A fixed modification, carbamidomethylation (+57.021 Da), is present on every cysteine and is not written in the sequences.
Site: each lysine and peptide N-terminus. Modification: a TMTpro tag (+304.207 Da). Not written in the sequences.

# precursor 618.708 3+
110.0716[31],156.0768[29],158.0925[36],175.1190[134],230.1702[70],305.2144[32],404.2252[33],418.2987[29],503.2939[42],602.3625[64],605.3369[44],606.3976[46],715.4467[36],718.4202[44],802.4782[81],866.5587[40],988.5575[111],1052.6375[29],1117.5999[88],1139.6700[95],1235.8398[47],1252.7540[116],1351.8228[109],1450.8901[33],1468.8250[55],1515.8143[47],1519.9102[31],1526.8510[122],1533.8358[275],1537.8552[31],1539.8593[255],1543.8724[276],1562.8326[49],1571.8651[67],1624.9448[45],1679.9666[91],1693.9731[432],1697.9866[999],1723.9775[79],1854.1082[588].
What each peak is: prec = 1854.1082 | y1 = 175.1190 | b5 = 1252.7540 | y9 = 988.5575 | b6 = 1351.8228 | b4 = 1139.6700 | y10 = 1117.5999 | y8 = 802.4782 | y6 = 602.3625 | y5 = 503.2939 | b2 = 866.5587 | y7 = 715.4467 | y1-NH3 = 158.0925 | y4 = 404.2252 | b7 = 1450.8901 | tag ion = 305.2144 | b8-H2O = 1519.9102 | b3 = 1052.6375
Proposed peptide: KEWSIVVSAAR
Confidence: near certain
PTMs: only the fixed ones | Elemental formula: C72[13C]14H142N18[15N]4O22 | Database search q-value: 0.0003 | From protein: Titin (TTN, A0A9F5I8Y1) | Measured neutral mass: 1853.102 Da

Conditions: The sample analysed here came from Python bivittatus. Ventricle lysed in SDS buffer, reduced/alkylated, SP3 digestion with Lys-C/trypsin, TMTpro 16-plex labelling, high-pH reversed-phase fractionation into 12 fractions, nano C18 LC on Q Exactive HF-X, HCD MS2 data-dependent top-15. Experimental condition: material: heart ventricle tissue; mixed: pooled feeding timepoints (TMT multiplex). Cleavage enzyme: trypsin. For these measurements the instrument was Q Exactive HF-X. These are deconvoluted peaks, so an ion of higher charge, the precursor included, can appear at its 1+ m/z.